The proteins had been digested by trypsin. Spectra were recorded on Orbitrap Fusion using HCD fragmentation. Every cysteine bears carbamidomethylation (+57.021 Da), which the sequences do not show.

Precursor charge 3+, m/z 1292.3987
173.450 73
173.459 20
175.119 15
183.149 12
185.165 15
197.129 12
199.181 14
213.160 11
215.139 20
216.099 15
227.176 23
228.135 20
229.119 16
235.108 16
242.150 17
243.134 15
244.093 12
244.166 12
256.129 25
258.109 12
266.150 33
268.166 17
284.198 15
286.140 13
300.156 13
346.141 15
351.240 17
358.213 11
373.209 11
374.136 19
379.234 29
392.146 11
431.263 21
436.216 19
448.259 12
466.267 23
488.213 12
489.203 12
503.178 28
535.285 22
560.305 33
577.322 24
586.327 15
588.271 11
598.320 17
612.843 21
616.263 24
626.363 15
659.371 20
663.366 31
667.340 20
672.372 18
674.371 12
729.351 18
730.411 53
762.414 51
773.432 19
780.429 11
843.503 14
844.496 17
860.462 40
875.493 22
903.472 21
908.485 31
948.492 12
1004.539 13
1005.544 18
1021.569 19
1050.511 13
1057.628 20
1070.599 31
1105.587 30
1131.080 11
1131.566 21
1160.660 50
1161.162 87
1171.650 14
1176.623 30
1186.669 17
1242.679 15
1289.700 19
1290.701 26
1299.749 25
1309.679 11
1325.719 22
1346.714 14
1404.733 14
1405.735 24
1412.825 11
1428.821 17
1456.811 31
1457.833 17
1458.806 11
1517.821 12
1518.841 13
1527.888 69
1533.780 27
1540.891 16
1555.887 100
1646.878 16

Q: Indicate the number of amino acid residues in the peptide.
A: 36 residues in total.

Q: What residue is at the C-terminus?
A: That is lysine (K).

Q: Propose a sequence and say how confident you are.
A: INREIFSPLTATLVPPAISNSIQILETLLAVEQGVK - 0.99

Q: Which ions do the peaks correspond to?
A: b2 228.14; internal PPA 266.15; internal LAV 284.20; internal AVE 300.16; internal PPAI 379.23; y4 431.26; internal PPAIS 466.27; y5 560.31; b10-18^2+ 577.32; b10^2+ 586.33; b11-18^2+ 612.84; b5 626.36; y6 659.37; b12-18^2+ 663.37; b12^2+ 672.37; y7 730.41; b6 773.43; y8 843.50; b7 860.46; b16^2+ 875.49; y10 1057.63; b9 1070.60; y22^2+ 1160.66; y22^2+ isotope 1161.16; b10 1171.65; y11 1186.67; b11 1242.68; y12 1299.75; b12-18 1325.72; y13 1412.83; a13 1428.82; b13 1456.81; a14 1527.89; y14 1540.89; b14 1555.89